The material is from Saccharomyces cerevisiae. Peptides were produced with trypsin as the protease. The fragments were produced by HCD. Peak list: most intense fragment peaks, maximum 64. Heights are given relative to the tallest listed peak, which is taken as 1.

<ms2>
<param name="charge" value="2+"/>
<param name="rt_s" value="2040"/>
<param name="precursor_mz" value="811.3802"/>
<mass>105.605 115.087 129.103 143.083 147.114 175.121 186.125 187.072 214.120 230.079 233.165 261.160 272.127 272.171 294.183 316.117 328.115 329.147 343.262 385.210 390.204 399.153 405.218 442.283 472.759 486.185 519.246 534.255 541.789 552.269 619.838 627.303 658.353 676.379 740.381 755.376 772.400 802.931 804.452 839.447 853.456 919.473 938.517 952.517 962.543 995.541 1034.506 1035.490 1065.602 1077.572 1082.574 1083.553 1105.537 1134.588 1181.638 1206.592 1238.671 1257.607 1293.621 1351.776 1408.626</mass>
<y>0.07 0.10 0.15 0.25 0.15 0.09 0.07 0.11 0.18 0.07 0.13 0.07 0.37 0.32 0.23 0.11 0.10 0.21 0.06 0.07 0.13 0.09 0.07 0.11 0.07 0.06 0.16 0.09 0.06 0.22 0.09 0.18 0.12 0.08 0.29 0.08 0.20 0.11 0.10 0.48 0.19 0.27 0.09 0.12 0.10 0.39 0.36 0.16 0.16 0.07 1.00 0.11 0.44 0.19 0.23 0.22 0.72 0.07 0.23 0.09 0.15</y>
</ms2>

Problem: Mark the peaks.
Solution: y(1) at 175.12 | y(2) at 272.17 | y(4) at 442.28 | y(6) at 658.35 | y(7) at 772.40 | y(8) at 919.47 | y(9) at 1034.51 | y(10) at 1105.54 | y(11) at 1206.59 | y(12) at 1293.62 | y(13) at 1408.63 | b(2) at 214.12 | b(3) at 329.15 | y(7)-17 at 755.38 | b(4)-17 at 399.15 | a(2) at 186.13

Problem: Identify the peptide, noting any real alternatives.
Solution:
  VNDSTADFNSEGLPR, probability 0.99
Likely also present: AAEIGVSGVVLSNHGGR (2+, m/z 811.94): b(2) at 143.08 | b(3) at 272.13 | b(4) at 385.21 | y(6) at 627.30 | y(7) at 740.38 | y(10) at 995.54 | y(11) at 1082.57 | y(13) at 1238.67